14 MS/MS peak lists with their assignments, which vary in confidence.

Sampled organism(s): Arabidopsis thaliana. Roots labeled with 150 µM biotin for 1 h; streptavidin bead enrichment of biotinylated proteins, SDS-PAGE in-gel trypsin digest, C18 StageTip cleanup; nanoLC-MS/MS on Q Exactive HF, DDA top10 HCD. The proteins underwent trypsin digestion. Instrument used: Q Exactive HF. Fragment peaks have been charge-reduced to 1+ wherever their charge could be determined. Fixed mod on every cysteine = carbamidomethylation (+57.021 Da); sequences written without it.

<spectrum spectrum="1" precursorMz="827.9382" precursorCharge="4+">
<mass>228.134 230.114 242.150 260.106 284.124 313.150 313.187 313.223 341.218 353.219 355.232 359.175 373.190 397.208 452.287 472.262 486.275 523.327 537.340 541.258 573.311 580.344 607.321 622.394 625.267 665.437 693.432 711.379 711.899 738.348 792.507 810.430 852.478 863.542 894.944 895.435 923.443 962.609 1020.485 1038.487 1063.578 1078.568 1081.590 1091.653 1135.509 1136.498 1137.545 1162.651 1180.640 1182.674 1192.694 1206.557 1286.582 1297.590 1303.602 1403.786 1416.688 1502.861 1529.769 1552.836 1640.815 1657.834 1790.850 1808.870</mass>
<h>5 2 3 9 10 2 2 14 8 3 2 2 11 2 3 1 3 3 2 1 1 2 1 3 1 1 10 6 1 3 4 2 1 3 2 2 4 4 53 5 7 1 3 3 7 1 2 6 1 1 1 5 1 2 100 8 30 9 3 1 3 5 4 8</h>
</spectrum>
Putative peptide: LGGIPVGVVAVETQTVMQIIPADPGQLD(-h2o)SHER
Confidence: 0.60
Other candidates: LGGIPVGVVAVETQTVMQIIPADPGQLDSHE(-h2o)R (0.15); LGGIPVGVVAVETQTVMQIIPADPGQLDS(-h2o)HER (0.10)
Localization is not certain.
Peaks accounted for under the best match: 228.13 (b3) | 230.11 (int(TQ)) | 242.15 (int(QI)) | 260.11 (int(MQ)) | 284.12 (int(PAD)) | 313.22 (a4) | 341.22 (b4) | 353.22 (int(PVGV)) | 355.23 (int(QII)) | 359.18 (int(VMQ)) | 373.19 (int(MQI)) | 397.21 (int(IPAD)) | 452.29 (int(QIIP)) | 472.26 (int(VMQI)) | 486.28 (int(MQII)) | 523.33 (int(PVGVVA)) | 537.34 (b6) | 625.27 (y5) | 665.44 (a8) | 693.43 (b8) | 738.35 (y6) | 792.51 (b9) | 863.54 (b10) | 894.94 (y16(2+)) | 923.44 (y8) | 962.61 (b11) | 1020.49 (y9) | 1091.65 (b12) | 1135.51 (y10) | 1192.69 (b13) | 1206.56 (y11) | 1286.58 (y12-NH3) | 1303.60 (y12) | 1403.79 (b15-H2O) | 1416.69 (y13) | 1502.86 (b16-H2O) | 1529.77 (y14) | 1640.82 (y15-NH3) | 1657.83 (y15)

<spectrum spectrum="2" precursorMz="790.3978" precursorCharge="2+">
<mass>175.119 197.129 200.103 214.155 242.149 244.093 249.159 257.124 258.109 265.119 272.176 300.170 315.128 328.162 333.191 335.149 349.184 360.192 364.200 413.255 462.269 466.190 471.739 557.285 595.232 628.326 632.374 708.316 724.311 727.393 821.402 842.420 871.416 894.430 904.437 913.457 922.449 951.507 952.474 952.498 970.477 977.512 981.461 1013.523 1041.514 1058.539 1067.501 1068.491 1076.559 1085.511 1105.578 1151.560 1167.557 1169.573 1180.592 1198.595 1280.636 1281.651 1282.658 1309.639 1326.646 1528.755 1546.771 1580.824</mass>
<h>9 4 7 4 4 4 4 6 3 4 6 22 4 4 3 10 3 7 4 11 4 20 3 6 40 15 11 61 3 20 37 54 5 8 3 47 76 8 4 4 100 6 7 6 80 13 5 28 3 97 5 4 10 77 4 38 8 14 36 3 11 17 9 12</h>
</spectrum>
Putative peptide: LWLVSSGLACGAW(kyn)R
Confidence: 0.35
Peaks accounted for: 175.12 (y1) | 272.18 (a2) | 300.17 (b2) | 413.26 (b3) | 724.31 (y6) | 894.43 (y8) | 981.46 (y9) | 1068.49 (y10) | 1167.56 (y11) | 1280.64 (y12)

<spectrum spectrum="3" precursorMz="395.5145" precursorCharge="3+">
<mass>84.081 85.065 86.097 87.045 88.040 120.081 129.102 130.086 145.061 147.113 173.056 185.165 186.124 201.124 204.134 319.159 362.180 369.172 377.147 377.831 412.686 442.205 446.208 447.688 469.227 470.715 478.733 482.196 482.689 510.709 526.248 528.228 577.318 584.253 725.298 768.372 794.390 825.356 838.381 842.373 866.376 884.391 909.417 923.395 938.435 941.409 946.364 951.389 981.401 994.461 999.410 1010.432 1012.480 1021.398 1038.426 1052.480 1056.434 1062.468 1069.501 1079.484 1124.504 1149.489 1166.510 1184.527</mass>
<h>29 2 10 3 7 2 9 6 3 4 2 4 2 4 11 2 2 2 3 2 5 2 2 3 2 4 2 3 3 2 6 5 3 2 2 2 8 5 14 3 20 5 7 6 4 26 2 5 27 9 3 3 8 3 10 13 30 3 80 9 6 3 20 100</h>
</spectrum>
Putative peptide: no peptide assigned

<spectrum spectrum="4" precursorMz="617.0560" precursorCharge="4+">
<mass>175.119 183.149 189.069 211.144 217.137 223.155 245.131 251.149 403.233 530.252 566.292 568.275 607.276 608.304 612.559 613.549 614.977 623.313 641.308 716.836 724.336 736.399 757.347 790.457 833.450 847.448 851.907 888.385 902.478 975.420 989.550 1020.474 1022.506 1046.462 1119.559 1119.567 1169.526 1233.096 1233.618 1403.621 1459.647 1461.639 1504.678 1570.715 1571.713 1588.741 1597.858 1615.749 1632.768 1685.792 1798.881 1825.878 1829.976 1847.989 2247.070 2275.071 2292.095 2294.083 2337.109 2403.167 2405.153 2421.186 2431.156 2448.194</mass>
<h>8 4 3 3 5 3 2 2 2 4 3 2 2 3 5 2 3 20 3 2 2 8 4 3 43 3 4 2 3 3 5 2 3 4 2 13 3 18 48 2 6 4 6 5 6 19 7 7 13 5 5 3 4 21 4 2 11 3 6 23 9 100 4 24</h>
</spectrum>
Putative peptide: KGPLHETPISDQYKPLGYLDR plus a calcium ion in place of two protons (+37.947 Da), site not determined
Confidence: 0.90
Peaks accounted for: 175.12 (y1) | 403.23 (y3) | 566.29 (y4) | 568.28 (y14(3+)) | 607.28 (b11(2+)) | 612.56 (prec-H2O(4+)) | 614.98 (b16(3+)) | 623.31 (y5) | 736.40 (y6) | 833.45 (y7) | 851.91 (y14(2+)) | 1504.68 (b13) | 1588.74 (y13-NH3) | 1615.75 (b14-NH3) | 1632.77 (b14) | 1685.79 (y14-NH3) | 1825.88 (b16-NH3) | 2337.11 (y20)

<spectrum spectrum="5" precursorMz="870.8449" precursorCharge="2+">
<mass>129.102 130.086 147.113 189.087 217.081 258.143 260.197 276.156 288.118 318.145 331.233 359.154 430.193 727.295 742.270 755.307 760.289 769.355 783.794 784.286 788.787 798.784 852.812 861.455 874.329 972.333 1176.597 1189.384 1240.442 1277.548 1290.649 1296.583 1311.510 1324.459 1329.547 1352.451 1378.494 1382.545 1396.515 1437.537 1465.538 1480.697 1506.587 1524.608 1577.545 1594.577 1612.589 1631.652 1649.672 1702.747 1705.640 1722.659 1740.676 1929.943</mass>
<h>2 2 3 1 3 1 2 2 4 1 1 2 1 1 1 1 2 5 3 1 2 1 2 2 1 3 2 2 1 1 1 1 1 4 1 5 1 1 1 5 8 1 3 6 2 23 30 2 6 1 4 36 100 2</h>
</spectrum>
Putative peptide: SEAAAAFGNDGCYLEK, carrying a calcium ion in place of two protons (+37.947 Da) at an undetermined site
Confidence: 0.90
Peaks accounted for: 129.10 (y1-H2O) | 130.09 (y1-NH3) | 147.11 (y1) | 189.09 (a2) | 217.08 (b2) | 258.14 (y2-H2O) | 276.16 (y2) | 288.12 (b3) | 359.15 (b4) | 430.19 (b5) | 727.30 (y13(2+)) | 769.36 (y6) | 972.33 (b10) | 1189.38 (b12) | 1240.44 (y10) | 1311.51 (y11) | 1324.46 (a13) | 1352.45 (b13) | 1382.55 (y12) | 1437.54 (a14) | 1465.54 (b14) | 1506.59 (y14-H2O) | 1524.61 (y14) | 1577.55 (b15-NH3) | 1594.58 (b15) | 1740.68 (prec)

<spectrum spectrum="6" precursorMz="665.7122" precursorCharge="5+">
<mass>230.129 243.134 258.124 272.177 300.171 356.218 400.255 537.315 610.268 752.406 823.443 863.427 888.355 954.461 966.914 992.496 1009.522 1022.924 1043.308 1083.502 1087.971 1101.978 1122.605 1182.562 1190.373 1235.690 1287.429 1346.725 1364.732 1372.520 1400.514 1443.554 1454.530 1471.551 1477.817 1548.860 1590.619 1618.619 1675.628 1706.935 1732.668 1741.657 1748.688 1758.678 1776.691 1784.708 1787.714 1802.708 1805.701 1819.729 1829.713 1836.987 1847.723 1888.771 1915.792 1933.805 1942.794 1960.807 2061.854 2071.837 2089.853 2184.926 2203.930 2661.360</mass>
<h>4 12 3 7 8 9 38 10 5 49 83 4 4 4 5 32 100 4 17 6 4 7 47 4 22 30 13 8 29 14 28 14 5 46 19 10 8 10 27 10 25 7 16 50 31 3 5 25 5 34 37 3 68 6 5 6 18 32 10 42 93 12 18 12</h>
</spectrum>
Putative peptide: SNTTYCYDFPLAFGTALELLWASQHPGVK with a calcium ion in place of two protons (+37.947 Da) (unlocalised)
Confidence: 0.90
Peaks accounted for: 230.13 (int(WA-CO)) | 243.13 (int(LE)) | 258.12 (int(WA)) | 272.18 (int(LW-CO)) | 300.17 (int(LW)) | 356.22 (int(LEL)) | 400.26 (y4) | 537.32 (y5) | 752.41 (y7) | 823.44 (y8) | 992.50 (y9-NH3) | 1009.52 (y9) | 1043.31 (b8) | 1122.61 (y10) | 1190.37 (b9) | 1235.69 (y11) | 1287.43 (b10) | 1346.73 (y12-H2O) | 1364.73 (y12) | 1372.52 (a11) | 1400.51 (b11) | 1443.55 (a12) | 1454.53 (b12-NH3) | 1471.55 (b12) | 1477.82 (y13) | 1548.86 (y14) | 1590.62 (a13) | 1618.62 (b13) | 1675.63 (b14) | 1706.94 (y16) | 1748.69 (a15) | 1758.68 (b15-H2O) | 1776.69 (b15) | 1819.73 (a16) | 1829.71 (b16-H2O) | 1847.72 (b16) | 1942.79 (b17-H2O) | 1960.81 (b17) | 2061.85 (a18) | 2071.84 (b18-H2O) | 2089.85 (b18) | 2184.93 (b19-H2O)

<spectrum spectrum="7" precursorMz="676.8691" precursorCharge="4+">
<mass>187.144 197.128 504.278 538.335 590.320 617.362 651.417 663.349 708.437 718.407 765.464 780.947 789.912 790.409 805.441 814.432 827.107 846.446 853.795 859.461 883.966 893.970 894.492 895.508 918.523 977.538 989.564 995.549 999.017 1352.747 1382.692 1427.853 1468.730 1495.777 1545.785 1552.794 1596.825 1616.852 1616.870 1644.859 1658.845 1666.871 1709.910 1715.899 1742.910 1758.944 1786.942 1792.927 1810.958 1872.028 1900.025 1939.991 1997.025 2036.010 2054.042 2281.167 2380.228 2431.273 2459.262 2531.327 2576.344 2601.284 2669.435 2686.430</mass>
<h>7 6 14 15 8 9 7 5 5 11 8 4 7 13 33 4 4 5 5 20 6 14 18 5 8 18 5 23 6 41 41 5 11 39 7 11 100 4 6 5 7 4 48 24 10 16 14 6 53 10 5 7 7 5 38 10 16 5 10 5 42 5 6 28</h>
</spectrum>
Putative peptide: no confident match

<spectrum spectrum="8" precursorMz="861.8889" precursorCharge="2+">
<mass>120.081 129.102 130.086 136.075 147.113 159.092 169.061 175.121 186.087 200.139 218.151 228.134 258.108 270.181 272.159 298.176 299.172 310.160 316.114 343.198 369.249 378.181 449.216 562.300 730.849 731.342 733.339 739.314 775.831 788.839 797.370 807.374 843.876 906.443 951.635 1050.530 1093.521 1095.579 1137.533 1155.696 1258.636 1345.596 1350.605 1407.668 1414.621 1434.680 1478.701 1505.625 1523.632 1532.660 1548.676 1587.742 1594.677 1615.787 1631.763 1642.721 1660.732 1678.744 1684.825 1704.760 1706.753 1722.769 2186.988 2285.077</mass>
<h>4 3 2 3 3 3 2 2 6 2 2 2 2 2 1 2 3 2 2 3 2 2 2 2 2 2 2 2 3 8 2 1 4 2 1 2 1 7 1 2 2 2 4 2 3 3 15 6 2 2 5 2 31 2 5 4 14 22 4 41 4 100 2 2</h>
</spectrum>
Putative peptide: EDAFFLAVTELACAK plus a potassium ion in place of a proton (+37.956 Da), site not determined
Confidence: 0.40
Peaks accounted for: 120.08 (F immonium) | 129.10 (y1-H2O) | 130.09 (y1-NH3) | 147.11 (y1) | 200.14 (y2-H2O) | 218.15 (y2) | 316.11 (b3) | 378.18 (y3) | 449.22 (y4) | 562.30 (y5) | 730.85 (y13-H2O(2+)) | 731.34 (y13-NH3(2+)) | 797.37 (y14(2+)) | 1345.60 (b12) | 1407.67 (y12) | 1478.70 (y13) | 1505.63 (b13) | 1722.77 (prec)

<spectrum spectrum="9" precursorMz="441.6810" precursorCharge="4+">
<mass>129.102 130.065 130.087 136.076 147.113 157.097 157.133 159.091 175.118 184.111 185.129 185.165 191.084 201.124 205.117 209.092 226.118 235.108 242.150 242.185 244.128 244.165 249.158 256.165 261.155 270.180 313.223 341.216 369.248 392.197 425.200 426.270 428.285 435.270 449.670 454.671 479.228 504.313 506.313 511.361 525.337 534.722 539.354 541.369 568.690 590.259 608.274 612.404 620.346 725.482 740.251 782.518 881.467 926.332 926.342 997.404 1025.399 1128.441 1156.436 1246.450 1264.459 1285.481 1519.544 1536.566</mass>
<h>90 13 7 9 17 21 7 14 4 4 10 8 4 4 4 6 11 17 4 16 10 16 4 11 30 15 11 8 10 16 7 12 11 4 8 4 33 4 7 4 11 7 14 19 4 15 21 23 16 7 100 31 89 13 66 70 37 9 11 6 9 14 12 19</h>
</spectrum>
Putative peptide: AGVNASSDWVMESMNK + a calcium ion in place of two protons (+37.947 Da) (site open)
Confidence: 0.90
Peaks accounted for: 129.10 (y1-H2O) | 130.09 (y1-NH3) | 147.11 (y1) | 159.09 (W immonium) | 244.13 (y2-NH3) | 261.16 (y2) | 392.20 (y3) | 479.23 (y4) | 590.26 (y5-H2O) | 608.27 (y5) | 740.25 (b8) | 926.33 (b9) | 997.40 (a10) | 1025.40 (b10) | 1128.44 (a11) | 1156.44 (b11) | 1246.45 (y10-H2O) | 1264.46 (y10) | 1285.48 (b12) | 1519.54 (y13-NH3) | 1536.57 (y13)

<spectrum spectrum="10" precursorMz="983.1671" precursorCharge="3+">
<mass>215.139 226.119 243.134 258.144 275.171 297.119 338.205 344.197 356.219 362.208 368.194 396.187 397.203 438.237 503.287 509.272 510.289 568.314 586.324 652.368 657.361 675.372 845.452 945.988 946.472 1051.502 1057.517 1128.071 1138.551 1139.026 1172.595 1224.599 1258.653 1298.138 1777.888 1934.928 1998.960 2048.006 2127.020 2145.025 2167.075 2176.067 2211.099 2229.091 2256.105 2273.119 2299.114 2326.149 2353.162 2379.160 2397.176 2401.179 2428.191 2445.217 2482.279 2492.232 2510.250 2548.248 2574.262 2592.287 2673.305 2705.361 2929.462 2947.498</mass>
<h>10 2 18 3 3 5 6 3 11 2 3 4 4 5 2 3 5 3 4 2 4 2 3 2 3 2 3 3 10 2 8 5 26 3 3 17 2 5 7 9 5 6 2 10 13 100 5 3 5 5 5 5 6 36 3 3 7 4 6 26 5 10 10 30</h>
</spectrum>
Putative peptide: no reliable match

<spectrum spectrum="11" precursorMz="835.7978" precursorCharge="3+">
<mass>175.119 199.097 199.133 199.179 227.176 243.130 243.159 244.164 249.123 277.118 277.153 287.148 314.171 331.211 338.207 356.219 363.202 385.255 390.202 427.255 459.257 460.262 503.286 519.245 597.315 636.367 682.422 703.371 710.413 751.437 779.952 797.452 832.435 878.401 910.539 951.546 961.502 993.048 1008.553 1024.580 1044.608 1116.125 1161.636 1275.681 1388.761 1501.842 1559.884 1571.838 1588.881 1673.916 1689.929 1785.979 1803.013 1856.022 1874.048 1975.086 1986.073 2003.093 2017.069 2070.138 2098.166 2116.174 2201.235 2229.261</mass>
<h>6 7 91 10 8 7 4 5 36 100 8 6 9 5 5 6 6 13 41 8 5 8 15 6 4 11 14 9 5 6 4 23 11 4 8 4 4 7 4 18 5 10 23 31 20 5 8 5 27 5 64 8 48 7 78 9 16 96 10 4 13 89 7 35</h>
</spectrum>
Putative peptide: FEILEAITSLLNHNIS(fo)PSLPLR
Confidence: 0.80
Other candidates: FEILEAITSLLNHNISPS(fo)LPLR (0.05)
Localization is not certain.
Peaks accounted for under the best match: 175.12 (y1) | 199.18 (int(IL-CO)) | 227.18 (int(IL)) | 249.12 (a2) | 277.12 (b2) | 314.17 (int(LEA)) | 338.21 (int(EIL-H2O)) | 356.22 (int(EIL)) | 385.26 (y3) | 390.20 (b3) | 427.26 (int(ILEA)) | 503.29 (b4) | 682.42 (y6) | 703.37 (b6) | 797.45 (y7) | 910.54 (y8) | 993.05 (y18-H2O(2+)) | 1024.58 (y9) | 1161.64 (y10) | 1275.68 (y11) | 1388.76 (y12) | 1501.84 (y13) | 1588.88 (y14) | 1689.93 (y15) | 1785.98 (y16-NH3) | 1803.01 (y16) | 1874.05 (y17) | 1986.07 (y18-NH3) | 2003.09 (y18) | 2098.17 (y19-H2O) | 2116.17 (y19) | 2229.26 (y20)

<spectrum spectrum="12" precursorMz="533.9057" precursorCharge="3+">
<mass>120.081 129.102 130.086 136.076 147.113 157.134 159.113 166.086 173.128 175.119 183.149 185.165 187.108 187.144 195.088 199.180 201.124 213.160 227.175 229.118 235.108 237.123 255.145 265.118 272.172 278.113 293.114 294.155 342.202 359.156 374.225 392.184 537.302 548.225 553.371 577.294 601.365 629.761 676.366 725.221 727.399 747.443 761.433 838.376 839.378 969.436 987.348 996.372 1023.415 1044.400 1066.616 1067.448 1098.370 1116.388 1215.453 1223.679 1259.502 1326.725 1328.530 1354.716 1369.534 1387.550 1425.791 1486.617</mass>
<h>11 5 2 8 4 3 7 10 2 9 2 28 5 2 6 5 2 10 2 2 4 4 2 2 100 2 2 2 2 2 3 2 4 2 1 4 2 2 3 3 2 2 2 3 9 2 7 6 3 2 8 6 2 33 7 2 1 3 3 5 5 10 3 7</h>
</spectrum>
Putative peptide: IVEYVPENSCDPR, carrying a sodium ion in place of a proton (+21.982 Da) at an undetermined site
Confidence: 0.90
Peaks accounted for: 136.08 (Y immonium) | 175.12 (y1) | 185.17 (a2) | 201.12 (int(VE-CO)) | 213.16 (b2) | 229.12 (int(VE)) | 255.15 (y2-NH3) | 265.12 (int(EY-CO)) | 272.17 (y2) | 293.11 (int(EY)) | 342.20 (b3) | 392.18 (int(VEY)) | 548.23 (y9(2+)) | 629.76 (y10(2+)) | 996.37 (y8) | 1328.53 (b11) | 1369.53 (y11-H2O) | 1387.55 (y11) | 1486.62 (y12)

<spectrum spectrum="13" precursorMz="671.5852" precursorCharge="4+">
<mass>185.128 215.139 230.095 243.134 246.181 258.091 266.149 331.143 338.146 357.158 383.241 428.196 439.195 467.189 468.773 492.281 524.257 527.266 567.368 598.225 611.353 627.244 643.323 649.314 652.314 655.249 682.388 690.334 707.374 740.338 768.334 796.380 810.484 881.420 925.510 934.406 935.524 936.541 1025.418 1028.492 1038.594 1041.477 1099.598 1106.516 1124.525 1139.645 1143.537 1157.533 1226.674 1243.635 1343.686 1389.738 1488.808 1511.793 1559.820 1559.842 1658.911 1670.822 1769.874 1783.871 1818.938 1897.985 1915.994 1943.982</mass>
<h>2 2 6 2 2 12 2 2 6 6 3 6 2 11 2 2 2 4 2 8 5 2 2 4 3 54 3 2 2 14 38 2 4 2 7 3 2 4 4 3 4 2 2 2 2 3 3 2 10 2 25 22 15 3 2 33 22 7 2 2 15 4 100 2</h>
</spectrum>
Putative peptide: (fo)-TAHEMGIPCVAVYSTIDKDALHVK
Confidence: 0.85
Peaks accounted for: 185.13 (int(AL)) | 215.14 (int(TI)) | 230.10 (int(PC-CO)) | 246.18 (y2) | 258.09 (int(PC)) | 331.14 (int(CVA)) | 338.15 (b3) | 357.16 (int(PCV)) | 383.24 (y3) | 428.20 (int(GIPC)) | 439.20 (a4) | 467.19 (b4) | 527.27 (int(PCVAV)) | 598.23 (b5) | 655.25 (b6) | 682.39 (y6) | 740.34 (a7) | 768.33 (b7) | 810.48 (y7) | 925.51 (y8) | 1025.42 (b9) | 1038.59 (y9) | 1139.65 (y10) | 1226.67 (y11) | 1389.74 (y12) | 1488.81 (y13) | 1559.84 (y14) | 1658.91 (y15) | 1818.94 (y16) | 1897.99 (y17-H2O) | 1915.99 (y17)

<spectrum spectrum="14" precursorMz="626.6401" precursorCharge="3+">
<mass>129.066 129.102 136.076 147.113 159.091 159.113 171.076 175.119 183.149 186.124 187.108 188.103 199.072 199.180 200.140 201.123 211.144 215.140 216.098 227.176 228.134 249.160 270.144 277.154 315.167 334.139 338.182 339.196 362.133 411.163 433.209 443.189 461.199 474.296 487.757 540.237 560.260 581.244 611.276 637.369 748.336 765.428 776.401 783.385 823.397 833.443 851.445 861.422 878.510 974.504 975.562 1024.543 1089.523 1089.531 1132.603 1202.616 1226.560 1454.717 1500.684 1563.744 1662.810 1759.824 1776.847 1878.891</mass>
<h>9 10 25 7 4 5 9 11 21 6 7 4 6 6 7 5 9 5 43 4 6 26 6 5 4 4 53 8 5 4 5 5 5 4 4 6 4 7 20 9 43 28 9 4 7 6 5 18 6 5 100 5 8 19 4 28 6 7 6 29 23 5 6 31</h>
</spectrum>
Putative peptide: TNVD(-h2o)YTIDLLHASDYR
Confidence: 0.75
Other candidates: TNVDYT(-h2o)IDLLHASDYR (0.15)
Localization is not certain.
Peaks accounted for under the best match: 136.08 (Y immonium) | 175.12 (y1) | 188.10 (a2) | 199.07 (b2-NH3) | 199.18 (int(LL-CO)) | 215.14 (int(TI)) | 216.10 (b2) | 227.18 (int(LL)) | 315.17 (b3) | 338.18 (y2) | 362.13 (int(D(-h2o)YT)) | 411.16 (int(HASD)) | 487.76 (y8(2+)) | 540.24 (y4) | 611.28 (y5) | 748.34 (y6) | 823.40 (y14-NH3(2+)) | 861.42 (y7) | 974.50 (y8) | 1089.53 (y9) | 1202.62 (y10) | 1563.74 (y13) | 1662.81 (y14) | 1759.82 (y15-NH3) | 1776.85 (y15)